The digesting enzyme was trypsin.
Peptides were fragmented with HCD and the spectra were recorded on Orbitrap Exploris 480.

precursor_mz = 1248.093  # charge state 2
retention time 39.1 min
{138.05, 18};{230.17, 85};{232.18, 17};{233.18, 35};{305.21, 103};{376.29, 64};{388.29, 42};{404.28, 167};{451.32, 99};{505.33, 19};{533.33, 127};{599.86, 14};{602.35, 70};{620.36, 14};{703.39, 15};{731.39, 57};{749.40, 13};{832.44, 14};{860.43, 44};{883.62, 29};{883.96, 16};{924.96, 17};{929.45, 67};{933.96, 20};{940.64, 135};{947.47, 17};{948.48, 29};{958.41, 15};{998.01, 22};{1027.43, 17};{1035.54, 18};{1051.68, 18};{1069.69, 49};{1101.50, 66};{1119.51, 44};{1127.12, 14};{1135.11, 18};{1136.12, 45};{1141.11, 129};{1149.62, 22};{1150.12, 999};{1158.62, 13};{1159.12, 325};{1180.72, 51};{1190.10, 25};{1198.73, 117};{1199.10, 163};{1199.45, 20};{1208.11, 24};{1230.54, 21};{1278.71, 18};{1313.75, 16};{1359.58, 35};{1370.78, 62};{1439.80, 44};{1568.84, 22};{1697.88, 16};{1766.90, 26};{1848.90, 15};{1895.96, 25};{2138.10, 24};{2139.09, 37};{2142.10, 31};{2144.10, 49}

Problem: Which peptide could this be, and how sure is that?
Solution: (tmtpro)-VES(ph)EES(ph)GDEEGK(tmtpro)K(tmtpro) (99%)

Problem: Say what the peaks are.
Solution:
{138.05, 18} ?;{230.17, 85} ?;{232.18, 17} ?;{233.18, 35} ?;{305.21, 103} tag ion;{376.29, 64} a1;{388.29, 42} ?;{404.28, 167} b1;{451.32, 99} y1;{505.33, 19} a2;{533.33, 127} b2;{599.86, 14} ?;{602.35, 70} b3-H3PO4;{620.36, 14} ?;{703.39, 15} ?;{731.39, 57} b4-H3PO4;{749.40, 13} ?;{832.44, 14} ?;{860.43, 44} b5-H3PO4;{883.62, 29} y2;{883.96, 16} ?;{924.96, 17} ?;{929.45, 67} ?;{933.96, 20} ?;{940.64, 135} y3;{947.47, 17} ?;{948.48, 29} ?;{958.41, 15} b5;{998.01, 22} ?;{1027.43, 17} b6-H3PO4;{1035.54, 18} ?;{1051.68, 18} y4-H2O;{1069.69, 49} y4;{1101.50, 66} ?;{1119.51, 44} ?;{1127.12, 14} ?;{1135.11, 18} ?;{1136.12, 45} ?;{1141.11, 129} ?;{1149.62, 22} ?;{1150.12, 999} ?;{1158.62, 13} ?;{1159.12, 325} ?;{1180.72, 51} y5-H2O;{1190.10, 25} ?;{1198.73, 117} y5;{1199.10, 163} prec-H3PO4²⁺;{1199.45, 20} ?;{1208.11, 24} ?;{1230.54, 21} ?;{1278.71, 18} ?;{1313.75, 16} y6;{1359.58, 35} ?;{1370.78, 62} y7;{1439.80, 44} y8-H3PO4;{1568.84, 22} y9-H3PO4;{1697.88, 16} y10-H3PO4;{1766.90, 26} ?;{1848.90, 15} ?;{1895.96, 25} ?;{2138.10, 24} ?;{2139.09, 37} ?;{2142.10, 31} ?;{2144.10, 49} ?

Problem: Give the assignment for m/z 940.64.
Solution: That peak, m/z 940.64, is y3: the last 3 residues (GKK), charge 1+.